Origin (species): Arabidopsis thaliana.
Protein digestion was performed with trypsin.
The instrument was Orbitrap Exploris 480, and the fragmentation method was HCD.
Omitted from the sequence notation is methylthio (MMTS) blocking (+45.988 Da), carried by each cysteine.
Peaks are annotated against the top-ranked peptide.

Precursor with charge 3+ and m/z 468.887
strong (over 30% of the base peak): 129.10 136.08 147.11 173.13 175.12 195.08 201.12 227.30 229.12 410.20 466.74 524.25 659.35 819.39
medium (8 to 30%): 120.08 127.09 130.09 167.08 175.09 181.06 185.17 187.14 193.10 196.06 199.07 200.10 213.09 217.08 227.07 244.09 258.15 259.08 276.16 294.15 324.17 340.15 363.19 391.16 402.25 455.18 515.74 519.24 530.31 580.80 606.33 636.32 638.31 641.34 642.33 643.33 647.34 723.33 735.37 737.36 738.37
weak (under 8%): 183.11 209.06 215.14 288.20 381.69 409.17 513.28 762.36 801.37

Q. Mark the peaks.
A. [(147.11, "y1 +K"), (276.16, "y2 +E"), (519.24, "y4 +NE"), (647.34, "y5 +K"), (324.17, "y5^2"), (762.36, "y6 +D"), (381.69, "y6^2"), (819.39, "y7 +G"), (410.20, "y7^2"), (466.74, "y8^2 +L"), (524.25, "y9^2 +D"), (580.80, "y10^2 +L"), (638.31, "y11^2 +D"), (129.10, "y1-18"), (130.09, "y1-17"), (258.15, "y2-18"), (801.37, "y7-18"), (515.74, "y9-17^2"), (227.07, "b2-18"), (340.15, "b3-18"), (455.18, "b4-18"), (217.08, "a2")]

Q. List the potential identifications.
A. EDLDLGDKNEEK
Certainty: 99%

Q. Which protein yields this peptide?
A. Heat shock protein 90-6, mitochondrial (HSP90-6, F4JFN3), residues 613 to 624; it is shared, with other genes numbering 2.

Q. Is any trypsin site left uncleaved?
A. Cleavage did not occur after K8; the total is 1.